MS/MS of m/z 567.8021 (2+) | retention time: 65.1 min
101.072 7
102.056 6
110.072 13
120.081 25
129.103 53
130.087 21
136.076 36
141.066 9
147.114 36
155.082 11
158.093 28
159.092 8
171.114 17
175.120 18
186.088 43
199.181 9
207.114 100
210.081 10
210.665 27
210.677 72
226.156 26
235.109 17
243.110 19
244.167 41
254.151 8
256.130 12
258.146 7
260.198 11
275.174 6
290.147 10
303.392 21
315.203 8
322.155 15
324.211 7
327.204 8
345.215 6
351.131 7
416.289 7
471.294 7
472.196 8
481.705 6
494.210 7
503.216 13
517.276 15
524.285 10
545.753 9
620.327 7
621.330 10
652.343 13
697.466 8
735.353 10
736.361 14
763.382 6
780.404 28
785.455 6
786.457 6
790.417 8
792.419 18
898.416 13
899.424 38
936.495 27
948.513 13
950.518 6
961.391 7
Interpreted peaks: 780.40 (y6), 158.09 (y1-NH3), 936.50 (y8), 120.08 (imm F), 175.12 (y1), 171.11 (a2), 517.28 (y9++), 652.34 (y5), 256.13 (b3), 524.29 (y4), 101.07 (imm Q), 763.38 (y6-NH3)
Likeliest peptide: TPGVQQTFTR
Confidence: 99%
Modified residues: none; Formula: C49H79N15O16; Taxon: Drosophila melanogaster; Precursor neutral mass: 1133.590 Da; Order taken from the database: T7-T9

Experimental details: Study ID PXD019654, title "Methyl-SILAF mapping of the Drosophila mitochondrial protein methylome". Sample from Drosophila melanogaster. The proteins were cleaved with trypsin. The method of fragmentation was HCD.